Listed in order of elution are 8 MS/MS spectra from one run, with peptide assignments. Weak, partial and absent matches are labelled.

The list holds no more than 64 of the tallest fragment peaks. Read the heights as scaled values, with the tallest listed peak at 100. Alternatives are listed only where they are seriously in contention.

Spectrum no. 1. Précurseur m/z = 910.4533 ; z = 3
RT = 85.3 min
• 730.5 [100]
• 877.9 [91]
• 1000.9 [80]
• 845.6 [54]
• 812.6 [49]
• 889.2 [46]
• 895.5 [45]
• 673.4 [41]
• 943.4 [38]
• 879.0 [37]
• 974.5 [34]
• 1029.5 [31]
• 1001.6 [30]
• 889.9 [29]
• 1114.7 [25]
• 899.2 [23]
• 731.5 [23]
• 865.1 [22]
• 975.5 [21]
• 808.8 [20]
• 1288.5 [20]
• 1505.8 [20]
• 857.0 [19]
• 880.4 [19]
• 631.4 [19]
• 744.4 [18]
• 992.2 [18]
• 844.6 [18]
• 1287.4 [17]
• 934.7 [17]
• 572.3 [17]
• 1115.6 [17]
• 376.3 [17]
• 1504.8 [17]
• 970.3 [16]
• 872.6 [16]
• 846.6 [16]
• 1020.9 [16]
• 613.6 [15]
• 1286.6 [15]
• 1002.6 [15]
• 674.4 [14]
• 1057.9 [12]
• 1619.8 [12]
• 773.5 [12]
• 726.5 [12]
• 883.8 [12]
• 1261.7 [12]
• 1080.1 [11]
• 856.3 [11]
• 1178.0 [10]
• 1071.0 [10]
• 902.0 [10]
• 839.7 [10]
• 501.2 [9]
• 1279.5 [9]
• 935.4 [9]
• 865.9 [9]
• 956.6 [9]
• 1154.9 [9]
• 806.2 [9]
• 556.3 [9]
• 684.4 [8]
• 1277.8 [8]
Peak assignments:
376.3 y1
730.5 y5
845.6 y6
974.5 y7
556.3 y8^2
613.6 y9^2
808.8 y12^2
865.1 y13^2
572.3 b3
744.4 b5
872.6 b6
1001.6 b7
1114.7 b8
1261.7 b9
1504.8 b11
943.4 b14^2
1000.9 b15^2
1178.0 b19^2
956.6 y7-H2O
673.4 y4 or b4
731.5 y5 M+1
846.6 y6 M+1
975.5 y7 M+1
1002.6 b7 M+1
1115.6 b8 M+1
1505.8 b11 M+1
Interpretation: [TMT6plex]-DQVTAQEIFQDNHEDGPT[Formyl]AK[TMT6plex]
Reliability: 85%
Calculated mass: 2728.3346 Da
Protein: X-ray repair cross-complementing protein 5 (XRCC5, P13010)

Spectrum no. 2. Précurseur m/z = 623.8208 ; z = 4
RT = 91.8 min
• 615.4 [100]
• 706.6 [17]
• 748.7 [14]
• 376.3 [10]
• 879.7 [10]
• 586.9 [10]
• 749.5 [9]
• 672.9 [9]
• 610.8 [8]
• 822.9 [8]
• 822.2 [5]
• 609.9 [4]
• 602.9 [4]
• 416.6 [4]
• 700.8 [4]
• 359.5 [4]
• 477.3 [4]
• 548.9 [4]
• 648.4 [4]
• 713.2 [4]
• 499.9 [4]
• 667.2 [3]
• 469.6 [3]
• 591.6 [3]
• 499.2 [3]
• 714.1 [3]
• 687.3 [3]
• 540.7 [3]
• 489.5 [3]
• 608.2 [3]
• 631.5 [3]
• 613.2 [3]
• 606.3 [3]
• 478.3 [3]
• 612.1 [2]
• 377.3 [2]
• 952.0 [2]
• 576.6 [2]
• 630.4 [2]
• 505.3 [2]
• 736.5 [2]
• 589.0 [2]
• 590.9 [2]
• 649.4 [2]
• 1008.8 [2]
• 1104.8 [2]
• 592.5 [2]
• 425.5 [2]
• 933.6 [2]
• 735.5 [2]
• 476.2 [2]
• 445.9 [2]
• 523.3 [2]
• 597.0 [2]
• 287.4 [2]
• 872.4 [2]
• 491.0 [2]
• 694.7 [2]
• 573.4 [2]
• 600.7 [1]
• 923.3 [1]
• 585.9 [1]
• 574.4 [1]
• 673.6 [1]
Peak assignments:
376.3 y1
477.3 y2
648.4 y4
748.7 b11^2
822.2 b12^2
615.4 b14^3
630.4 y4-H2O
631.5 y4-NH3
377.3 y1 M+1
649.4 y4 M+1
Interpretation: [TMT6plex]-GEHHSNIFC[Carbamidomethyl]LAFNSGNTK[TMT6plex] isolated at M+1
Reliability: 98%
Calculated mass: 2490.2480 Da
Protein: DDB1- and CUL4-associated factor 5 (DCAF5, Q96JK2)

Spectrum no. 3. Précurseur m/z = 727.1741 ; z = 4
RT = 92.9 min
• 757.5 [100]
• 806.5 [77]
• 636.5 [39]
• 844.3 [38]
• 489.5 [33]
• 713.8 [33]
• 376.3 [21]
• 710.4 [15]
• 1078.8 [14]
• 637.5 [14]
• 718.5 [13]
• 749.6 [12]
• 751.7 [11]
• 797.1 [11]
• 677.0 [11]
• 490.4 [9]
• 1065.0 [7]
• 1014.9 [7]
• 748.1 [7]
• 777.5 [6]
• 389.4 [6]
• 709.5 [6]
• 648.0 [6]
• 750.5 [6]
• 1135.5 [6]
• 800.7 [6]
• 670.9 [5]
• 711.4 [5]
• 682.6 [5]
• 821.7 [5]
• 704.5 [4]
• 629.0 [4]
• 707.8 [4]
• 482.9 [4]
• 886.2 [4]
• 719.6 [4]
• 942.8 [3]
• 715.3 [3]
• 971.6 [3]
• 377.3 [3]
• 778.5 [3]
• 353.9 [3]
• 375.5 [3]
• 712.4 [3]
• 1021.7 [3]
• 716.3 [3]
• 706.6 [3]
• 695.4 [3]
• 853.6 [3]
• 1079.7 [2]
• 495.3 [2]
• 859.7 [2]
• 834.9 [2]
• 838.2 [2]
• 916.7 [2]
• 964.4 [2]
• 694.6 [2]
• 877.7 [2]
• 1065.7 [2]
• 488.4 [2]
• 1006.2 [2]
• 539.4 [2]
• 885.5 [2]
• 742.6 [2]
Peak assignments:
376.3 y1
489.5 y2
636.5 y3
749.6 y4
1021.7 y7
710.4 y15^3
706.6 b5
777.5 b6
677.0 b16^3
1078.8 b17^2
757.5 b18^3
806.5 b19^3
844.3 b20^3
377.3 y1 M+1
490.4 y2 M+1
637.5 y3 M+1
750.5 y4 M+1
778.5 b6 M+1
Interpretation: [TMT6plex]-HGPGQAPDVK[TMT6plex]PVQNGSQLFIK[TMT6plex] isolated at M+1
Reliability: 90%
Not ruled out: [TMT6plex]-HGPGQAPDVK[TMT6plex]PVQN[Deamidated]GSQLFIK[TMT6plex] (5%)
Calculated mass: 2903.6590 Da
Protein: Lysine-specific demethylase PHF2 (PHF2, O75151)

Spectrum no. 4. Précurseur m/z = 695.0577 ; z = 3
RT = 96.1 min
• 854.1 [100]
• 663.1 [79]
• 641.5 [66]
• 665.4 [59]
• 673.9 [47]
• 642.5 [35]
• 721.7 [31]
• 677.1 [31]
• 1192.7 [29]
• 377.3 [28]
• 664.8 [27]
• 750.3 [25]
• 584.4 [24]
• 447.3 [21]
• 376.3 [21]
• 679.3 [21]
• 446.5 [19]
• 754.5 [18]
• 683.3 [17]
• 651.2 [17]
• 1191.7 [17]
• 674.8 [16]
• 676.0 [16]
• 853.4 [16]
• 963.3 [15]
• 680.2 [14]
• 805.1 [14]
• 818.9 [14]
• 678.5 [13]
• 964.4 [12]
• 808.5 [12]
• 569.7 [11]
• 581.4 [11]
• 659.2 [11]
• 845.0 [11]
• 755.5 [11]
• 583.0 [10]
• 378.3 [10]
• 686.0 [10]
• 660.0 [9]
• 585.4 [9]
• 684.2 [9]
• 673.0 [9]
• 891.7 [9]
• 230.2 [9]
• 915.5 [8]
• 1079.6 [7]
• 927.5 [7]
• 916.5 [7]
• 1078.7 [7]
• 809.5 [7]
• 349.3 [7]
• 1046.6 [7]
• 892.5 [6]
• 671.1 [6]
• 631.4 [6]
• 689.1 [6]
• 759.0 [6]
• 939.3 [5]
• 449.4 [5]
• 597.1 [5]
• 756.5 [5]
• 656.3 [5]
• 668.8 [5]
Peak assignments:
376.3 y1
447.3 y2
584.4 y3
641.5 y4
754.5 y5
891.7 y6
446.5 y6^2
805.1 y13^2
853.4 y14^2
377.3 b1
915.5 b7
1078.7 b8
1191.7 b9
664.8 b10^2
721.7 b11^2
750.3 b12^2
818.9 b13^2
854.1 b14^2
449.4 b7-H2O^2
349.3 a1
569.7 b14^3 or y14^3
689.1 parent-H2O^3
378.3 b1 M+1
585.4 y3 M+1
642.5 y4 M+1
755.5 y5 M+1
Interpretation: [TMT6plex]-FPPEASGYLHIGHAK[TMT6plex] isolated at M+1
Reliability: 99%
Calculated mass: 2081.1464 Da
Protein: Bifunctional glutamate/proline--tRNA ligase (EPRS1, P07814)

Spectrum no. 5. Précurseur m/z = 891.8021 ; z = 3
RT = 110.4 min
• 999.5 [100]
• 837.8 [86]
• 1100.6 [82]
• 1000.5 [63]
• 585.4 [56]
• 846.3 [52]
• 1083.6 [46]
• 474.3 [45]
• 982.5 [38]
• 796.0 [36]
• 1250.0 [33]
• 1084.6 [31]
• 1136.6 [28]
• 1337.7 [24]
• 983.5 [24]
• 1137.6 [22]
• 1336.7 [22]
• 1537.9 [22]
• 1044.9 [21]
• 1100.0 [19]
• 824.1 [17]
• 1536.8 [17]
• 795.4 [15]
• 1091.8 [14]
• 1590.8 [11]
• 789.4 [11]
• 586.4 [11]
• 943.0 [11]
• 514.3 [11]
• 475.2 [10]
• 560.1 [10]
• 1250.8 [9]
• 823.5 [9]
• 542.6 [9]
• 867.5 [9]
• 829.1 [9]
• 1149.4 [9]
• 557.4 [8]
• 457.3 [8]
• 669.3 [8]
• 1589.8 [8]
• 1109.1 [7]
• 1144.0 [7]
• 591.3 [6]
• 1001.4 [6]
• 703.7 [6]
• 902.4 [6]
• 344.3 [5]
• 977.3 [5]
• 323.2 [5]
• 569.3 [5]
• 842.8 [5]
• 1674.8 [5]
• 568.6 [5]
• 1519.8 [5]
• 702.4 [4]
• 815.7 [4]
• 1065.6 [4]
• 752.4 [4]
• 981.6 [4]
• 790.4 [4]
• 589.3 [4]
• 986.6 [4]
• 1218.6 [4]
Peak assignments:
474.3 y4
589.3 y5
702.4 y6
789.4 y7
902.4 y8
999.5 y9
1136.6 y10
1589.8 y15
795.4 y15^2
846.3 y16^2
1044.9 y20^2
344.3 b1
457.3 b2
514.3 b3
585.4 b4
867.5 b7
982.5 b8
1083.6 b9
542.6 b9^2
1536.8 b14
837.8 b15^2
943.0 b17^2
1250.0 b23^2
981.6 y9-H2O
1065.6 b9-H2O
1519.8 b14-NH3
557.4 a4
1336.7 y12 or b12
475.2 y4 M+1
586.4 b4 M+1
790.4 y7 M+1
983.5 b8 M+1
1000.5 y9 M+1
1084.6 b9 M+1
1137.6 y10 M+1
Interpretation: [TMT6plex]-NIGAPGQDTPGVSLHPLSLDSPDR isolated at M+1
Reliability: 60%
Not ruled out: [TMT6plex]-NIGAPGQ[Deamidated]DTPGVSLHPLSLDSPDR (40%)
Protein: Rho guanine nucleotide exchange factor 1 (ARHGEF1, Q92888)

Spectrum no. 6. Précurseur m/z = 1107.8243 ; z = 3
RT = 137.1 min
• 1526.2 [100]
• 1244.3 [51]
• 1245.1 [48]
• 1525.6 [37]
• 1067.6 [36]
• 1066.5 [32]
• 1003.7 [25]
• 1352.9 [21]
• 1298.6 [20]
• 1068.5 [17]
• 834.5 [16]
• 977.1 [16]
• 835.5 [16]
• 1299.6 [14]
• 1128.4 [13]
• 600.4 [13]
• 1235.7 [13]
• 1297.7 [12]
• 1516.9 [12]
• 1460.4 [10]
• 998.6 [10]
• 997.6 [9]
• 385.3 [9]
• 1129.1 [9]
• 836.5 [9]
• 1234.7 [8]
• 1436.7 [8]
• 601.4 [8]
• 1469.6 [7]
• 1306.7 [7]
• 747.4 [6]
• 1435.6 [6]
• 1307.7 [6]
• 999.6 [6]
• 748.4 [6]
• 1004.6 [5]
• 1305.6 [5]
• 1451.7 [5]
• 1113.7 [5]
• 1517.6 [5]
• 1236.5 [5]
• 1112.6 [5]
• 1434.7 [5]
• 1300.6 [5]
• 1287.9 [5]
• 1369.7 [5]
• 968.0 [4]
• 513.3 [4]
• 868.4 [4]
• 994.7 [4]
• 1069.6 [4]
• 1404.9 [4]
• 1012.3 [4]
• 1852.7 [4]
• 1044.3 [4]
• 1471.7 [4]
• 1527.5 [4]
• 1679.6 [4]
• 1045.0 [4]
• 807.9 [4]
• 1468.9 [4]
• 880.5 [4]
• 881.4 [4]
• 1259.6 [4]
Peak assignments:
385.3 y3
513.3 y4
600.4 y5
747.4 y6
834.5 y7
997.6 y8
1112.6 y9
1298.6 y10
1369.7 y11
1044.3 y18^2
1128.4 y20^2
880.5 b6
1066.5 b8
1234.7 b10
1305.6 b11
1434.7 b12
868.4 b15^2
1244.3 b21^2
1404.9 b24^2
1468.9 b25^2
1525.6 b26^2
1299.6 y10 M+1
Interpretation: [TMT6plex]-AM[Oxidation]EDTSGEPAAEDEGDTAWN[Deamidated]YSFSQLPR isolated at M+1
Reliability: 85%
Calculated mass: 3319.4302 Da
Protein: Telomerase Cajal body protein 1 (WRAP53, Q9BUR4)

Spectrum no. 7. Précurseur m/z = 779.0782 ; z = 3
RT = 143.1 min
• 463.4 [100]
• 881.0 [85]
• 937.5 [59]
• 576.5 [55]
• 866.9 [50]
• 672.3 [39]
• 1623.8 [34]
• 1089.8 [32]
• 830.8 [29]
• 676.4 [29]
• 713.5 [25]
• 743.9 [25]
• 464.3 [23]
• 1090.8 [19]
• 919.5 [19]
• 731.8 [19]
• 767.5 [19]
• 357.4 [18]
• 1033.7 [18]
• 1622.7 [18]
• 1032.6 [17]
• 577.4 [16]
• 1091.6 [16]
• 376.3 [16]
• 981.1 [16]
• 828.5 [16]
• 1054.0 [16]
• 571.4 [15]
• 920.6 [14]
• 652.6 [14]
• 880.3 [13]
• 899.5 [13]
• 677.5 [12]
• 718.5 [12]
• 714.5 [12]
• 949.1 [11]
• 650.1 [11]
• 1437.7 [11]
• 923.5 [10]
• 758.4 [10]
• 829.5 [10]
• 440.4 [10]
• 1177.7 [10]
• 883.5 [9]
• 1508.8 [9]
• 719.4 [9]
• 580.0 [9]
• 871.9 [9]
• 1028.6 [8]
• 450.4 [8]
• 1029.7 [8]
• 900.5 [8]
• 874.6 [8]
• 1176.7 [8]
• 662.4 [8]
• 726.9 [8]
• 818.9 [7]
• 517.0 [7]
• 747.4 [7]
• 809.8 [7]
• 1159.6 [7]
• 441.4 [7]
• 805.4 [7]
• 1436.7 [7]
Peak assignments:
376.3 y1
463.4 y2
576.5 y3
713.5 y4
357.4 y4^2
828.5 y5
899.5 y6
450.4 y6^2
1028.6 y7
1159.6 y8
652.6 y10^2
809.8 y14^2
440.4 b2
571.4 b3
718.5 b4
805.4 b5
919.5 b7
1032.6 b8
517.0 b8^2
1176.7 b10
1436.7 b12
1622.7 b14
880.3 b15^2
580.0 b10-H2O^2
464.3 y2 M+1
577.4 y3 M+1
714.5 y4 M+1
829.5 y5 M+1
900.5 y6 M+1
920.6 b7 M+1
Interpretation: [TMT6plex]-PIMFSGGIGSMEADHISK[TMT6plex]
Reliability: 99%
Calculated mass: 2334.2118 Da
Protein: Phosphoribosylformylglycinamidine synthase (PFAS, O15067)

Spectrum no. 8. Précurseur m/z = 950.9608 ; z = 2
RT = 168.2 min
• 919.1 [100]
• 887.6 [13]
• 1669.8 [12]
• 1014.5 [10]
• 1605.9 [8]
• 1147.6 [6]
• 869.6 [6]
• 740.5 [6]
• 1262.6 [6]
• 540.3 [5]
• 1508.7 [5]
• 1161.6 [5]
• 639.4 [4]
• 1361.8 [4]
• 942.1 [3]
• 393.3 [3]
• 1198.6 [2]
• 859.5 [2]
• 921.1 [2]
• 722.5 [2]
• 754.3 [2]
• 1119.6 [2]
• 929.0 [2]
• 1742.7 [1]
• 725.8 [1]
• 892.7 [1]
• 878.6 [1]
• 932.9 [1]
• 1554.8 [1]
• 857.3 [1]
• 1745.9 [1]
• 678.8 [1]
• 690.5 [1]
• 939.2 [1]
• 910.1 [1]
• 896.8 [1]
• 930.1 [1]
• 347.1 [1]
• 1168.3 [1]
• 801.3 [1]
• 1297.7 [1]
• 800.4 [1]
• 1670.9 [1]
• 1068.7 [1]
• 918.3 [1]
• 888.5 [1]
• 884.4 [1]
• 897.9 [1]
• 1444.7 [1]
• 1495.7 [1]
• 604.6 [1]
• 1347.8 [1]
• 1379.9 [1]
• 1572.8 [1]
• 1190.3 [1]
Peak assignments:
1014.5 y8
1161.6 y9
1262.6 y10
1361.8 y11
1508.7 y12
393.3 b1
540.3 b2
639.4 b3
740.5 b4
887.6 b5
1147.6 b7
1554.8 b10
1669.8 b11
869.6 b5-H2O
859.5 a5
942.1 parent-H2O^2
888.5 b5 M+1
1670.9 b11 M+1
Interpretation: [TMT6plex]-YFVTFPYPYM[Oxidation]N[Deamidated]GR
Reliability: 98%
Calculated mass: 1899.9068 Da
Protein: Leucine--tRNA ligase, cytoplasmic (LARS1, Q9P2J5)

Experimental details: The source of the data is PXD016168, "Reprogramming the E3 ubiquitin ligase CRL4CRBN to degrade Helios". The sample was prepared from Homo sapiens. Conditions of this sample: run type: fraction series; strain: Jurkat; material: cells; health: T-cell acute lymphoblastic leukemia cell line; time: 4 hours; tmt channels: vehicle (DMSO) x3, ALV1 1 µM, ALV2 1 µM; fraction: 8. Digestion enzyme: trypsin. Instrument = Orbitrap Fusion Lumos; fragmentation = CID. The fragment scans are low resolution (about ±0.5 m/z).